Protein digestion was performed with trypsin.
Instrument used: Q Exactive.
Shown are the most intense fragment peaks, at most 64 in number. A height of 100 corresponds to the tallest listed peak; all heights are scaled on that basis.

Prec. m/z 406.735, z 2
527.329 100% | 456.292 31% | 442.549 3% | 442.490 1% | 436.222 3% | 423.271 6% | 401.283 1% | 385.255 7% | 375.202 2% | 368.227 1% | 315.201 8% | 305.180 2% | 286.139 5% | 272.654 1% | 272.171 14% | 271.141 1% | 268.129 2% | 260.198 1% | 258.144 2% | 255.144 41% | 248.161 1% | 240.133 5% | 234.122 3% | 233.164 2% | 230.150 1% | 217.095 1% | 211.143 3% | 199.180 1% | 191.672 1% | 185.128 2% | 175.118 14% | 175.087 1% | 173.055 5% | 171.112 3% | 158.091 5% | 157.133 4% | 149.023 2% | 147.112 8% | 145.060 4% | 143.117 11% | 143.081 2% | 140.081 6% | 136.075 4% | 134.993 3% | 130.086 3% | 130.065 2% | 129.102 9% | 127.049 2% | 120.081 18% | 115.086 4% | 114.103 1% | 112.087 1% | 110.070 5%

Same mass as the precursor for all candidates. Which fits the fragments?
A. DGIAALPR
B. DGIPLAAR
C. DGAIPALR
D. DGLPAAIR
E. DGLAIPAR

The answer is A, DGIAALPR. Compare the matched b and y ions: 7 for A, 4 for B, 3 for C, 4 for D and 5 for E.

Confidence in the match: firm, 99%
Marked peaks:
| m/z | ion |
|---|---|
| 112.087 | immonium R-NH3 |
| 115.086 | internal AA-CO |
| 143.081 | internal AA |
| 143.117 | internal GI-CO |
| 145.060 | a2 |
| 157.133 | internal IA-CO |
| 158.091 | y1-NH3 |
| 171.112 | internal GI |
| 173.055 | b2 |
| 175.118 | y1 |
| 185.128 | internal IA |
| 211.143 | internal LP |
| 255.144 | y2-NH3 |
| 258.144 | a3 |
| 268.129 | b3-H2O |
| 272.171 | y2 |
| 286.139 | b3 |
| 368.227 | y3-NH3 |
| 385.255 | y3 |
| 456.292 | y4 |
| 527.329 | y5 |